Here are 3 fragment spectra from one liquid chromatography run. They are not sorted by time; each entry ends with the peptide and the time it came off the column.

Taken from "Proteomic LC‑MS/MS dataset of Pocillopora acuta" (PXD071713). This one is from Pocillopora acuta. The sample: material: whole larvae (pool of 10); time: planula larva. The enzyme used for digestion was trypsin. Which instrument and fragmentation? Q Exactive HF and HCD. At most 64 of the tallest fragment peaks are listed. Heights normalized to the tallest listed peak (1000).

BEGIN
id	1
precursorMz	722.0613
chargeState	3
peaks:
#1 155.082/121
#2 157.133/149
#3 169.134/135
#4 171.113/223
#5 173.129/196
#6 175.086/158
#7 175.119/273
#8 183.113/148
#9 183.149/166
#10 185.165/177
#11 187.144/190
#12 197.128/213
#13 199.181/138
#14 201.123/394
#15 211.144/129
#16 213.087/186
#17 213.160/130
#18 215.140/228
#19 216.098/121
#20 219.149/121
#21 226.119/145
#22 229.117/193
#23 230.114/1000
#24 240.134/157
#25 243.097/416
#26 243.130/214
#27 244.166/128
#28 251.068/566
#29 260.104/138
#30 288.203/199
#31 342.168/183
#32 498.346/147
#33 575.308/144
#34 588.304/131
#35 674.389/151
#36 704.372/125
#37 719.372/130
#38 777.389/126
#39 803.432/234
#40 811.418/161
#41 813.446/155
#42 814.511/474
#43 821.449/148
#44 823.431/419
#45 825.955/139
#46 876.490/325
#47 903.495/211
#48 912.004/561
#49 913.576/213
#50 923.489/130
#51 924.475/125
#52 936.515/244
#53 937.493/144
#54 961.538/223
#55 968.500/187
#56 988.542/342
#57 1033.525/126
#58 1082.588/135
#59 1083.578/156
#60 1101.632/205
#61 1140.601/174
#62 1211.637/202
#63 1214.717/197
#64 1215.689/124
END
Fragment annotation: 175.119 is y1 +R, 288.203 is y2 +I, 575.308 is y5 +ASE, 674.389 is y6 +V, 803.432 is y7 +E, 988.542 is y9 +GK, 1101.632 is y10 +L, 1214.717 is y11 +L, 825.955 is y15++, 876.490 is y16++ +T, 912.004 is y17++ +A, 961.538 is y18++ +V, 243.097 is b2 +(ac)-AE, 342.168 is b3 +V, 903.495 is y17-NH3++, 1082.588 is parent++
Candidates:
1. (ac)-AEVATDAHLLLGKEVASEIR: very strong
RT (min): 41.5

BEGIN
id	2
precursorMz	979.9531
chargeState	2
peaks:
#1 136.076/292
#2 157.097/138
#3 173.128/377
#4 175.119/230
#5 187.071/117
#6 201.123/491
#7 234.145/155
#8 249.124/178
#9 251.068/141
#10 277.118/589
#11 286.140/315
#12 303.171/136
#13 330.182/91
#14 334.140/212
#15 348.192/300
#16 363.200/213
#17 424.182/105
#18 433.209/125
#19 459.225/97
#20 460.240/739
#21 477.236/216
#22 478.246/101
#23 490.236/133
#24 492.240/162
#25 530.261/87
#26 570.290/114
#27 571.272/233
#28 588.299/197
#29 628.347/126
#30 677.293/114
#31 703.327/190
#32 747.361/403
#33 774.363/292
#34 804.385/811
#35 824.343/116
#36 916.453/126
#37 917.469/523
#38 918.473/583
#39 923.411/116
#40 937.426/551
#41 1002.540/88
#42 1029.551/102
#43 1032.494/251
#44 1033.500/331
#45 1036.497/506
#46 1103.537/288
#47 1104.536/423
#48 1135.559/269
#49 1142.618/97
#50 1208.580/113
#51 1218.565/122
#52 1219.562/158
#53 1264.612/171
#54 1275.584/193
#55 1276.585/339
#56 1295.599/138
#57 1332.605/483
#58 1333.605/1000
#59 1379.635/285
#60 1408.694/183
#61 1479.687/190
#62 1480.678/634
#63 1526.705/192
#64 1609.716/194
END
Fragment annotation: 234.145 is y2 +SK, 460.240 is y4 +PE, 588.299 is y5 +Q, 703.327 is y6 +D, 774.363 is y7 +A, 937.426 is y8 +Y, 1036.497 is y9 +V, 1135.559 is y10 +V, 1264.612 is y11 +E, 1379.635 is y12 +D, 1526.705 is y13 +F, 157.097 is b2 +VG, 286.140 is b3 +E, 433.209 is b4 +F, 824.343 is b7 +FDE, 923.411 is b8 +V, 570.290 is y5-H2O, 571.272 is y5-NH3, 677.293 is b6-H2O, 334.140 is int GEF, 136.076 is immonium Y
Candidates:
1. VGEFFDEVVYADQPESK: very strong
RT (min): 38.7

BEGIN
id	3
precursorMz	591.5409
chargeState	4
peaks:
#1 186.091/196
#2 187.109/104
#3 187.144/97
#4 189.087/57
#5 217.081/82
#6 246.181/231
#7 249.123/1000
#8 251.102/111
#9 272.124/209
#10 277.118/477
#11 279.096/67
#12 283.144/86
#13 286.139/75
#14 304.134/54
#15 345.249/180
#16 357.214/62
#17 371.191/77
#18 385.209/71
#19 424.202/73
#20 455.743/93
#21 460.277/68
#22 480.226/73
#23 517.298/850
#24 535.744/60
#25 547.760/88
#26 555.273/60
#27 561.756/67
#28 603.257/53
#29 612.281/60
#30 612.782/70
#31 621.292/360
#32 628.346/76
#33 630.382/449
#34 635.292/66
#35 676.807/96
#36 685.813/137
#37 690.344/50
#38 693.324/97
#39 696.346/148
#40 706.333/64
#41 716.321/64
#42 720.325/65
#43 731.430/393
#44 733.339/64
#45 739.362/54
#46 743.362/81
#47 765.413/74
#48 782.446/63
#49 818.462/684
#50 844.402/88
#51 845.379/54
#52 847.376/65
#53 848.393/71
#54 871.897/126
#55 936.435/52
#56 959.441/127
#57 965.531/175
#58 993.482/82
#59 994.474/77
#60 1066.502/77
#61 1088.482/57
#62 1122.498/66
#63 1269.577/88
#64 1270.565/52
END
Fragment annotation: 246.181 is y2 +VK, 345.249 is y3 +V, 460.277 is y4 +D, 517.298 is y5 +G, 630.382 is y6 +I, 731.430 is y7 +T, 818.462 is y8 +S, 965.531 is y9 +F, 696.346 is y18+++, 739.362 is y19+++ +E, 277.118 is b2 +FE, 635.292 is b16+++, 357.214 is y7-H2O++, 249.123 is a2, 189.087 is int ST, 217.081 is int TD, 251.102 is int DY-CO, 272.124 is int GDV, 279.096 is int DY, 286.139 is int IGD, 371.191 is int GDVV, 385.209 is int IGDV
Candidates:
1. FETDDDRLKDYFSTIGDVVK: very strong
RT (min): 40.4